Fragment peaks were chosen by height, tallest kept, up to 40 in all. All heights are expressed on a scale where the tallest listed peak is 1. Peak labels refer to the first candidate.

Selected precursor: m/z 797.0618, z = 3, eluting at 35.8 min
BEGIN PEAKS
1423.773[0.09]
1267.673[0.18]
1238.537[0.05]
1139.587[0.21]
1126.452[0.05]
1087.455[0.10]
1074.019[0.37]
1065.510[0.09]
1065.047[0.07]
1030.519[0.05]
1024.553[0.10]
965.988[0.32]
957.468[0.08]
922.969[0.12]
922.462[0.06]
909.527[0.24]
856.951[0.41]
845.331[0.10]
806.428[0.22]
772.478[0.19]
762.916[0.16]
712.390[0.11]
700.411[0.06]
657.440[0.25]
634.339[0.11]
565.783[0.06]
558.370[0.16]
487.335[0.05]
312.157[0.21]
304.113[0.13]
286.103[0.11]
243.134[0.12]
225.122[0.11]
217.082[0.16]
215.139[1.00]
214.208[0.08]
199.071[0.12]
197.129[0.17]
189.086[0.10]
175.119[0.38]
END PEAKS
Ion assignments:
| m/z | ion |
|---|---|
| 175.119 | y1 +R |
| 487.335 | y4 +ALK |
| 558.370 | y5 +A |
| 657.440 | y6 +V |
| 772.478 | y7 +D |
| 909.527 | y8 +H |
| 1024.553 | y9 +D |
| 1139.587 | y10 +D |
| 1267.673 | y11 +K |
| 634.339 | y11 2+ |
| 1423.773 | y13 +GV |
| 712.390 | y13 2+ |
| 762.916 | y14 2+ +T |
| 806.428 | y15 2+ +S |
| 856.951 | y16 2+ +T |
| 922.462 | y17 2+ +M |
| 965.988 | y18 2+ +S |
| 1030.519 | y19 2+ +E |
| 1074.019 | y20 2+ +S |
| 243.134 | b2 +EI |
| 957.468 | y18-NH3 2+ |
| 1065.510 | y20-NH3 2+ |
| 225.122 | b2-H2O |
| 312.157 | b3-H2O |
| 215.139 | a2 |
| 189.086 | internal-TS |
| 199.071 | internal-SE-H2O |
| 217.082 | internal-SE |
| 286.103 | internal-SES-H2O |
| 304.113 | internal-SES |
| 922.969 | y17 2+ 13C |
Peptide: EISESMTSTGVKDDHDVAALKR
How sure: secure, 99%
Protein's organism: Dreissena polymorpha | Order not fixed by the main ion series: E1-I2, G10-V11, A19-K21

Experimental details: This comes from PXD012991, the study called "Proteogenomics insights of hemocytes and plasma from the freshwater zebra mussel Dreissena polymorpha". The biological source of the sample is Dreissena polymorpha. enzyme=trypsin. The peptides were measured on Q Exactive.